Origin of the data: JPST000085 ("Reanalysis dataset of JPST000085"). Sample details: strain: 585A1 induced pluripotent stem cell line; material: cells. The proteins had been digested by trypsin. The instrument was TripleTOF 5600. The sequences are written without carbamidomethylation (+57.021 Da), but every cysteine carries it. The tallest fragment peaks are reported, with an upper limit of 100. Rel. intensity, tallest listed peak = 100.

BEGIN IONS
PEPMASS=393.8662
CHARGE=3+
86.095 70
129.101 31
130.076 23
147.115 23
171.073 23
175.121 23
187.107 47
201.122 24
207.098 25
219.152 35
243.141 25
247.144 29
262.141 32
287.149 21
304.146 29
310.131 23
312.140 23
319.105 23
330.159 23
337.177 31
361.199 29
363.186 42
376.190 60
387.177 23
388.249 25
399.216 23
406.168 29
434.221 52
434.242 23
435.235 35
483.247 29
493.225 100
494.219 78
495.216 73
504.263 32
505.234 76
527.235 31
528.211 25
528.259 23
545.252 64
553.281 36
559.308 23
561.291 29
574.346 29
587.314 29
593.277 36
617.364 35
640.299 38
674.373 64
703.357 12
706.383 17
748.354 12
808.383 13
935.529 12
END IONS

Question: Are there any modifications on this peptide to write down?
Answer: None to report.

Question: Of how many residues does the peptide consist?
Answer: 10 residues.

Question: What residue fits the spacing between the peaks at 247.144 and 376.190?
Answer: The interval measures 129.046 and matches glutamate (E), residue mass 129.043.

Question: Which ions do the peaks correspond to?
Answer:
86.095	L/I immonium
129.101	y1-H2O
147.115	y1
219.152	a2
247.144	b2
262.141	y2
363.186	y3
376.190	b3
434.221	y4
505.234	b4
545.252	y5-NH3

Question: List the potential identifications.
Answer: VFEELQATDK
Estimated probability: 0.99
Alternatives: -

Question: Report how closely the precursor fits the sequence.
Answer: Using the theoretical m/z of 393.8679, one obtains an error of -4.4 ppm.

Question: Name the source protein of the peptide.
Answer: Nuclear pore complex protein Nup107 (NUP107, P57740), residues 492 to 501.

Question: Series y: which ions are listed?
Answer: y1, y2, y3 and y4.

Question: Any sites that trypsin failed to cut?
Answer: None.